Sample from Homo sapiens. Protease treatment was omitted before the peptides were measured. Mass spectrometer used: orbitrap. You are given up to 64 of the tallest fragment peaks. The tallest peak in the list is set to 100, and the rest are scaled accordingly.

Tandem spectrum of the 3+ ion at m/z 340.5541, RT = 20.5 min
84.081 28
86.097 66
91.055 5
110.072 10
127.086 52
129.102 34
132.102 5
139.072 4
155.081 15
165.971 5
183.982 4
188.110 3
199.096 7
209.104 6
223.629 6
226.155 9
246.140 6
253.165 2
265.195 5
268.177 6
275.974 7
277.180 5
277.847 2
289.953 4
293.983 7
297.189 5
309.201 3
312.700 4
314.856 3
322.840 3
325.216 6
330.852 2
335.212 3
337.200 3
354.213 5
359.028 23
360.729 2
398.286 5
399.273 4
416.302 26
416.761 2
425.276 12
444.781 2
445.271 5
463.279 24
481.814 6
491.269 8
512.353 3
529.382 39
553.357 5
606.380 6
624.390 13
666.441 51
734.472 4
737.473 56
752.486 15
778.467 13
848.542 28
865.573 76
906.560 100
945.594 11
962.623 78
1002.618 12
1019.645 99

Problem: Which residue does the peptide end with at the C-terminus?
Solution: L/I = leucine or isoleucine.

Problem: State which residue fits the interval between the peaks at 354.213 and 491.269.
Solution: A difference of 137.056 is observed; it matches histidine (H), residue mass 137.059.

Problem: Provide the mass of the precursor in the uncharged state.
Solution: With 1.00728 as the proton mass, (m/z − 1.00728) × 3 = 1018.640 Da.

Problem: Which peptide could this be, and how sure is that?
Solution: GPKAHIRKL [very high, 99%]

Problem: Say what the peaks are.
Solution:
- precursor, 1019.645
- y8, 962.623
- y7, 865.573
- imm. L/I, 86.097
- y6, 737.473
- a2, 127.086
- y5, 666.441
- y4, 529.382
- y7-NH3, 848.542
- imm. K-NH3, 84.081
- y3, 416.302
- a5, 463.279
- b2, 155.081
- y8-NH3, 945.594
- imm. H, 110.072
- int PK, 226.155
- b5, 491.269
- int AH, 209.104
- b5²⁺, 246.140
- y8²⁺, 481.814
- y3-H2O, 398.286
- b4, 354.213
- y1, 132.102
- y4²⁺, 265.195
- y3-NH3, 399.273
- y4-NH3, 512.353
- int KAH, 337.200
- y6-NH3²⁺, 360.729
- b8²⁺, 444.781